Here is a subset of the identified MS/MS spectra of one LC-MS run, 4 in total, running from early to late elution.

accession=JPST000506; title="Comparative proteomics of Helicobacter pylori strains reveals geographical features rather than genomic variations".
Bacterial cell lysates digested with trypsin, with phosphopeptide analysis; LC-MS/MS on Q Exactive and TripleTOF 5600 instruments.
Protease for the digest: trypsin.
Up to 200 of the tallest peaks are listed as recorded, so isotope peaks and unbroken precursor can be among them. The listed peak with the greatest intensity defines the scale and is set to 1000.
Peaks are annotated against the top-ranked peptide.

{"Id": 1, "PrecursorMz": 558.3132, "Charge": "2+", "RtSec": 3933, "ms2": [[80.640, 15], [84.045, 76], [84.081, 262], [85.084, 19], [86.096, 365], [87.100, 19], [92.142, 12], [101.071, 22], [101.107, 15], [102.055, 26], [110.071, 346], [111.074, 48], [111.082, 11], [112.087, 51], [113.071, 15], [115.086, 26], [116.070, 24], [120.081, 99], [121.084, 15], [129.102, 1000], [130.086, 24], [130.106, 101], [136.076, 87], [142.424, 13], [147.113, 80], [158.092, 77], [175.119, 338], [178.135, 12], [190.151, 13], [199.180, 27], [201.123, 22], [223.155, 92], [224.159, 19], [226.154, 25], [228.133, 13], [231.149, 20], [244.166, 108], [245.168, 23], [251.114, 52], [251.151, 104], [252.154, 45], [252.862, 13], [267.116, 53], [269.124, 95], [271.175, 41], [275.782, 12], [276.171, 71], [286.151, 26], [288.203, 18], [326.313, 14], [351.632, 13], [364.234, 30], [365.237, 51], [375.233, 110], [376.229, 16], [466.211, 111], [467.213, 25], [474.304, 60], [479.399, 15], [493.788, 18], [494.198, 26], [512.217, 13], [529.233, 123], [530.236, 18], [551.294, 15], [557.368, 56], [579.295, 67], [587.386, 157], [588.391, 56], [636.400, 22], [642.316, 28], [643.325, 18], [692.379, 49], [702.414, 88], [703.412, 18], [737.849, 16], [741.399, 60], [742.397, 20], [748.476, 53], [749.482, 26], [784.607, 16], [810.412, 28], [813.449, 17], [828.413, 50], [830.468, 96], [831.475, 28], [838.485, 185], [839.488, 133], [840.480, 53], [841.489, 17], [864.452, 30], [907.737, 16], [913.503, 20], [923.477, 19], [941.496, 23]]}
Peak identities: 84.045: immonium E-18 | 86.096: immonium L/I | 87.100: immonium L/I isotope | 101.071: immonium Q | 102.055: a1 | 112.087: immonium R-17 | 158.092: y1-17 | 175.119: y1 | 269.124: b2-17 | 271.175: y2-17 | 286.151: b2 | 288.203: y2 | 375.233: y3 | 474.304: y4 | 493.788: y8^2+ | 512.217: b4-17 | 529.233: b4 | 530.236: b4 isotope | 587.386: y5 | 588.391: y5 isotope | 642.316: b5 | 643.325: b5 isotope | 702.414: y6 | 703.412: y6 isotope | 741.399: b6 | 742.397: b6 isotope | 810.412: b7-18 | 813.449: y7-17 | 828.413: b7 | 830.468: y7 | 831.475: y7 isotope | 913.503: a8 | 923.477: b8-18 | 941.496: b8
Match: ERQDLVSLR
Estimated confidence: 0.99
Elemental formula: C46H82N16O16; Calculated monoisotopic mass: 1114.6095 Da; Mass error: +2.1 ppm; Backbone bonds with an ion: 8 of 8; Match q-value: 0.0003; Neutral mass: 1114.612 Da; Stretches of unproven order: none

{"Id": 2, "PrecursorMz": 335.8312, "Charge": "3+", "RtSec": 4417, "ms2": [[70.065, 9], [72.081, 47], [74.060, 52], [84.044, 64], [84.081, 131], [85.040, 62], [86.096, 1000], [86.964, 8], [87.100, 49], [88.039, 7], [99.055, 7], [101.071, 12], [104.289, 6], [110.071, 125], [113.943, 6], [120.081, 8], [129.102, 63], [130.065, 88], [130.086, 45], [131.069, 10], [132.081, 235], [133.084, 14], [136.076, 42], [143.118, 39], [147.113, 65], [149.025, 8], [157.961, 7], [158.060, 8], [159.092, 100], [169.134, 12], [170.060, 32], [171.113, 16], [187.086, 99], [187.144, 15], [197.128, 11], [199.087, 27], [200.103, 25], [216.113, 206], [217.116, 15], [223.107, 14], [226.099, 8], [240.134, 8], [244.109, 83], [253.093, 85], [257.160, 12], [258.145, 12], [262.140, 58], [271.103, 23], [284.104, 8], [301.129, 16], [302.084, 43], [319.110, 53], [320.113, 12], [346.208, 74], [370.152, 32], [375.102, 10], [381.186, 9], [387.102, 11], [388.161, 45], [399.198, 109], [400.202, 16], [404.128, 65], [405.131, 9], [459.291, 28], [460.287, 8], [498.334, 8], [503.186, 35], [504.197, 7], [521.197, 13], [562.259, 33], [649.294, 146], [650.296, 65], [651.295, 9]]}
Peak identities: 74.060: y1^2+ | 84.081: immonium K-17 | 86.096: immonium L/I | 87.100: immonium L/I isotope | 88.039: immonium D | 110.071: immonium H | 129.102: y1-18 | 130.086: y1-17 | 136.076: immonium Y | 143.118: a2 | 147.113: y1 | 159.092: immonium W | 171.113: b2 | 200.103: y3^2+ | 216.113: internal GW-28 | 217.116: internal GW-28 isotope | 244.109: internal GW | 253.093: internal HD | 262.140: y2 | 301.129: internal YH | 370.152: internal SYH-18 | 381.186: y3-18 | 388.161: internal SYH | 399.198: y3 | 400.202: y3 isotope | 503.186: internal SYHD | 562.259: y4 | 649.294: y5 | 650.296: y5 isotope | 651.295: y5 2nd isotope
Match: LGWSYHDK
Estimated confidence: 0.99
Elemental formula: C47H64N12O13; Calculated monoisotopic mass: 1004.4716 Da; Mass error: +0.2 ppm; Backbone bonds with an ion: 6 of 7; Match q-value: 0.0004; Source protein: Glutamate--tRNA ligase (gltX, A0AAE7TSF7); Neutral mass: 1004.472 Da; Stretches of unproven order: L1-G2

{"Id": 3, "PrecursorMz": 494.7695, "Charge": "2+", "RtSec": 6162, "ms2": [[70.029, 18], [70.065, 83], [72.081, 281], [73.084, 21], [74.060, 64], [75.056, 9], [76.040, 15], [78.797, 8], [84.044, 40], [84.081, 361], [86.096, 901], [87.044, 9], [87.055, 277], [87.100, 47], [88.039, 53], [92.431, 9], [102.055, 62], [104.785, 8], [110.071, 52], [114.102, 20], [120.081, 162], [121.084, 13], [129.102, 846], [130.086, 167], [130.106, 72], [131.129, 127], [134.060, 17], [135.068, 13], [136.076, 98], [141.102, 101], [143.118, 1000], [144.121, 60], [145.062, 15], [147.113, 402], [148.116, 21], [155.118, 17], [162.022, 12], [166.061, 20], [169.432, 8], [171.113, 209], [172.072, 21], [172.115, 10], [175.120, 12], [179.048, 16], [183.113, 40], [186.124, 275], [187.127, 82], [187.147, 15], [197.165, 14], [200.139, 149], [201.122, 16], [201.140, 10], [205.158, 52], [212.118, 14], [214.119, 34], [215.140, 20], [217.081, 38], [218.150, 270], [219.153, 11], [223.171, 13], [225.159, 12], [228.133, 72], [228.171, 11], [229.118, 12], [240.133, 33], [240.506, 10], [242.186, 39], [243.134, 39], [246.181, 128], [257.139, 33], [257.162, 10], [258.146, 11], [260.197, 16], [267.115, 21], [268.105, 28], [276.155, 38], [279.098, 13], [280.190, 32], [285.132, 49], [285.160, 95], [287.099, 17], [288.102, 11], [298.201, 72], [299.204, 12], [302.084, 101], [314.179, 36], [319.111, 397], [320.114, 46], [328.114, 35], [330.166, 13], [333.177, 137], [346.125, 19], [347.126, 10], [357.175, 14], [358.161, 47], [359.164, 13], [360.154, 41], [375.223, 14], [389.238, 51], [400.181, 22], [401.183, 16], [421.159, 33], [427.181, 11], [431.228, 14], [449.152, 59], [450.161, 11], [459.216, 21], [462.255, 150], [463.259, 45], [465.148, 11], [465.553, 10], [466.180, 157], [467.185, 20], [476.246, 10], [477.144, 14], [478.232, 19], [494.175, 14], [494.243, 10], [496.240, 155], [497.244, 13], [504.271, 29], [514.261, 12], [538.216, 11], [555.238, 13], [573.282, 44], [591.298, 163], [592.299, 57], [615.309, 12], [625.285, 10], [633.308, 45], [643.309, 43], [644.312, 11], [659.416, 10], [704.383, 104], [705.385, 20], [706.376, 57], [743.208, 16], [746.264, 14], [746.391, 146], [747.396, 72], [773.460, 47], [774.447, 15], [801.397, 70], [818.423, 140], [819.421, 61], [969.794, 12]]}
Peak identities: 72.081: immonium V | 73.084: immonium V isotope | 84.044: immonium E-18 | 84.081: immonium K-17 | 86.096: immonium L/I | 87.055: immonium N | 87.100: immonium L/I isotope | 102.055: immonium E | 129.102: y1-18 | 130.086: y1-17 | 130.106: y1-18 isotope | 143.118: a2 | 144.121: a2 isotope | 147.113: y1 | 148.116: y1 isotope | 171.113: b2 | 172.115: b2 isotope | 200.139: internal LN-28 | 201.122: internal EV-28 | 215.140: internal LE-28 | 217.081: internal ES | 228.133: internal LN | 228.171: y2-18 | 229.118: internal EV | 243.134: internal LE | 246.181: y2 | 257.162: a3 | 328.114: internal ESE-18 | 330.166: internal LES | 346.125: internal ESE | 347.126: internal ESE isotope | 357.175: internal NLE | 375.223: y3 | 462.255: y4 | 463.259: y4 isotope | 573.282: y5-18 | 591.298: y5 | 592.299: y5 isotope | 704.383: y6 | 705.385: y6 isotope | 801.397: y7-17 | 818.423: y7 | 819.421: y7 isotope
Match: GLNLESEVK
Estimated confidence: 0.99
Elemental formula: C42H73N11O16; Calculated monoisotopic mass: 987.5237 Da; Mass error: +0.8 ppm; Backbone bonds with an ion: 7 of 8; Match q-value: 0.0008; Neutral mass: 987.524 Da; Stretches of unproven order: G1-L2

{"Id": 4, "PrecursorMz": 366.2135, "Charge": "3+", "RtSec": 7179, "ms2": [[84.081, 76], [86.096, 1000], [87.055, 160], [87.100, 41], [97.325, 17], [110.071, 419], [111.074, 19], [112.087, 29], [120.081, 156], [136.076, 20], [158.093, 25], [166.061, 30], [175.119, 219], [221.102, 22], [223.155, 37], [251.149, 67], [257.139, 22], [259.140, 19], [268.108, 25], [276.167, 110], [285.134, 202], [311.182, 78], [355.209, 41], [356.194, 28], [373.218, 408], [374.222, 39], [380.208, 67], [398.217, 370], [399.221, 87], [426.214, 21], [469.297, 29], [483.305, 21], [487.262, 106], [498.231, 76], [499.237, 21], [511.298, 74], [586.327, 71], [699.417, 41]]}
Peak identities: 86.096: immonium L/I | 87.055: immonium N | 87.100: immonium L/I isotope | 110.071: immonium H | 111.074: immonium H isotope | 112.087: immonium R-17 | 120.081: immonium F | 158.093: y1-17 | 175.119: y1 | 223.155: internal HL-28 | 251.149: internal HL | 257.139: internal FH-28 | 259.140: y2-17 | 276.167: y2 | 285.134: internal FH | 355.209: y3-18 | 356.194: y3-17 | 373.218: y3 | 374.222: y3 isotope | 380.208: b3-18 | 398.217: b3 | 399.221: b3 isotope | 483.305: a4 | 487.262: y4 | 511.298: b4 | 586.327: y5 | 699.417: y6
Match: LFHLVNPTR
Estimated confidence: 0.99
Elemental formula: C51H81N15O12; Calculated monoisotopic mass: 1095.6189 Da; Mass error: -0.2 ppm; Backbone bonds with an ion: 6 of 8; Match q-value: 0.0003; Neutral mass: 1095.619 Da; Stretches of unproven order: L1-H3